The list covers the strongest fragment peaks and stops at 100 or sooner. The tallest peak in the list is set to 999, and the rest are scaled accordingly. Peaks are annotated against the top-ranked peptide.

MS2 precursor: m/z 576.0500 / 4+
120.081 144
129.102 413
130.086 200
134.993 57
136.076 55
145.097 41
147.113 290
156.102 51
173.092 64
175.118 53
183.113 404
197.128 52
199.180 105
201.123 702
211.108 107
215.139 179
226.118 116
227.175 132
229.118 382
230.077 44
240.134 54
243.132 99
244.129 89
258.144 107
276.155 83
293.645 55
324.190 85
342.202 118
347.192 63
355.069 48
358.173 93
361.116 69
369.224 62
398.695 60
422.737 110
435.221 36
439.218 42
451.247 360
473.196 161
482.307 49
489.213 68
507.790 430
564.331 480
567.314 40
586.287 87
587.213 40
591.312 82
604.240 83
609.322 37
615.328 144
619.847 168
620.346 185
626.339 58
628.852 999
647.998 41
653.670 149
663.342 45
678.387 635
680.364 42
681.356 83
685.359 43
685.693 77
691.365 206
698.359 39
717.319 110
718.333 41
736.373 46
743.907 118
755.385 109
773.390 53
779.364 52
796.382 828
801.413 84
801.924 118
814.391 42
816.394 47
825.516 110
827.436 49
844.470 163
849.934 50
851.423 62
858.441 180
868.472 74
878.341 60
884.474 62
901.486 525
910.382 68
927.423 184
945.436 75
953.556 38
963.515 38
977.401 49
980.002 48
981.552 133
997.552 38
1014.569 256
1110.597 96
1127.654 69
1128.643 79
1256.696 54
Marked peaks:
147.113,y1 +K
276.155,y2 +E
347.192,y3 +A
591.312,y5 +PF
844.470,y7 +PR
422.737,y7^2+
901.486,y8 +G
451.247,y8^2+
1014.569,y9 +L
507.790,y9^2+
1127.654,y10 +L
564.331,y10^2+
1256.696,y11 +E
628.852,y11^2+
678.387,y12^2+ +V
743.907,y13^2+ +M
801.413,y14^2+ +D
858.441,y15^2+ +N
615.328,y16^3+ +K
980.002,y17^2+ +D
653.670,y17^3+
691.365,y18^3+ +L
229.118,b2 +EV
342.202,b3 +L
814.391,b7
945.436,b8 +M
129.102,y1-H2O
130.086,y1-NH3
258.144,y2-H2O
827.436,y7-NH3
997.552,y9-NH3
619.847,y11-H2O^2+
849.934,y15-NH3^2+
211.108,b2-H2O
324.190,b3-H2O
439.218,b4-H2O
567.314,b5-H2O
681.356,b6-H2O
796.382,b7-H2O
398.695,b7-H2O^2+
927.423,b8-H2O
201.123,a2
199.180,internal LL-CO
215.139,internal EL-CO
227.175,internal LL
230.077,internal ND
243.132,internal EL
244.129,internal DK
358.173,internal DKN
361.116,internal NDM
473.196,internal DKND
489.213,internal KNDM
698.359,internal PRPFAE
120.081,imm. F
620.346,y11-H2O^2+ iso1
Putative peptide: EVLDKNDMVELLGPRPFAEK selected as M+1
Assignment confidence: highly likely, 90%
Modifications: none | Formula: C102H166N26O32S | Matched intensity: 77% | Backbone bonds with an ion: 16 of 19 | Taxon: Homo sapiens | Neutral mass: 2300.171 Da (M+1 peak) | Residues whose order the peaks leave open: E1-V2, P14-R15, P16-F17

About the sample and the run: Species of origin: Homo sapiens. Protein cleavage by trypsin. The data were collected using HCD fragmentation.